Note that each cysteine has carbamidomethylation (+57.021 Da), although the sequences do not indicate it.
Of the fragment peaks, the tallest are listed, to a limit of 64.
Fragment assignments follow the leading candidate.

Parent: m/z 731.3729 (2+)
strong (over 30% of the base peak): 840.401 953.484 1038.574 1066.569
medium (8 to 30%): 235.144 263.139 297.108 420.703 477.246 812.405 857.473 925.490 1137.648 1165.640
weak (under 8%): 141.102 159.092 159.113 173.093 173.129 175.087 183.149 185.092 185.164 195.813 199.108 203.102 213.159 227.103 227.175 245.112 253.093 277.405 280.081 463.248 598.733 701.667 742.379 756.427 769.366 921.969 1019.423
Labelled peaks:
* 185.164 = int IV-CO
* 213.159 = int IV
* 227.175 = int II
* 235.144 = int VY-CO
* 263.139 = int VY
* 297.108 = y2
* 420.703 = b8++
* 477.246 = b9++
* 769.366 = b7
* 812.405 = a8
* 840.401 = b8
* 925.490 = a9
* 953.484 = b9
* 1038.574 = a10
* 1066.569 = b10
* 1137.648 = a11
* 1165.640 = b11
Call: YYRGSAAAIIVYD (good)
Chemical formula: C68H100N16O20
Bonds covered: 5 of 12
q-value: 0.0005
Protein: Ras-related protein Rab-22A (Rab22a, P35285)

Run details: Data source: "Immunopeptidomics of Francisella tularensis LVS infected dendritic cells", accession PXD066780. Undigested sample; no protease applied. Acquired on Q Exactive.